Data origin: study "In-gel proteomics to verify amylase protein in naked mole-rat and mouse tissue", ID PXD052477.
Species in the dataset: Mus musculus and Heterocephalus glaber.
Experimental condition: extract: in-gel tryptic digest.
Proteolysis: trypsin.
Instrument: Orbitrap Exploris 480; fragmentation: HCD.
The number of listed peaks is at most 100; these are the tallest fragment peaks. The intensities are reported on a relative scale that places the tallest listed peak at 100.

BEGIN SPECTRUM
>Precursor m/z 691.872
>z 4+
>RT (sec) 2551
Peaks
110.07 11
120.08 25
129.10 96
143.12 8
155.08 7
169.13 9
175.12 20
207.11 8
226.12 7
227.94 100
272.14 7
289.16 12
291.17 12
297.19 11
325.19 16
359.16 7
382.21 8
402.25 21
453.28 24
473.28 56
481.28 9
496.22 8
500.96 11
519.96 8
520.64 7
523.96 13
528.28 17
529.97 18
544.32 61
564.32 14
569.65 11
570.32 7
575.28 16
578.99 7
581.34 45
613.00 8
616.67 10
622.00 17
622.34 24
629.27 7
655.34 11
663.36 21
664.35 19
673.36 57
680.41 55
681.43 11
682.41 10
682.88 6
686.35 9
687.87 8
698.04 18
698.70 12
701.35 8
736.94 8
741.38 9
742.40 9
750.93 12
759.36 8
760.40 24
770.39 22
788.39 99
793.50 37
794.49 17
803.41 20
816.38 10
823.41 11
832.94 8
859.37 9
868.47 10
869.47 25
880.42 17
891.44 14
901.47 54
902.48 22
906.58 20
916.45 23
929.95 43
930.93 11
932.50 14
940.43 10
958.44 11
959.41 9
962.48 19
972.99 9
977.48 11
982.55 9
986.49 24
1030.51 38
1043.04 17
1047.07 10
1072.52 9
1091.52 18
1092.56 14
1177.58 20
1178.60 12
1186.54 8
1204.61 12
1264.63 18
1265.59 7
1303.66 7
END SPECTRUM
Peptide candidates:
- KAGPVQVLIVKDDHSFELDEAALNR (very high, 99%)
Monoisotopic mass: 2763.4555 Da; Intensity explained: 56%; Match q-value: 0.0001; Protein: Atlastin-1 (Atl1, Q8BH66); Location: 31-55; Neutral mass: 2763.459 Da; Stretches of unproven order: K1-V5
Ion assignments: 175.12 y1, 289.16 y2, 402.25 y3, 473.28 y4, 544.32 y5, 673.36 y6, 788.39 y7, 901.47 y8, 1030.51 y9, 1177.58 y10, 1264.63 y11, 701.35 y12++, 816.38 y14++, 880.42 y15++, 929.95 y16++, 986.49 y17++, 1043.04 y18++, 1092.56 y19++, 453.28 b5, 581.34 b6, 291.17 b6++, 680.41 b7, 793.50 b8, 906.58 b9, 682.41 b13++, 750.93 b14++, 500.96 b14+++, 529.97 b15+++, 578.99 b16+++, 932.50 b17++, 622.00 b17+++, 698.04 b19+++, 272.14 y2-NH3, 977.48 y17-H2O++, 120.08 b3-H2O++, 564.32 b6-NH3, 742.40 b14-NH3++, 155.08 internal GP, 226.12 internal AGP, 325.19 internal PVQ, 359.16 internal KDD, 382.21 internal GPVQ, 496.22 internal KDDH, 110.07 imm H, 622.34 b17+++ isotope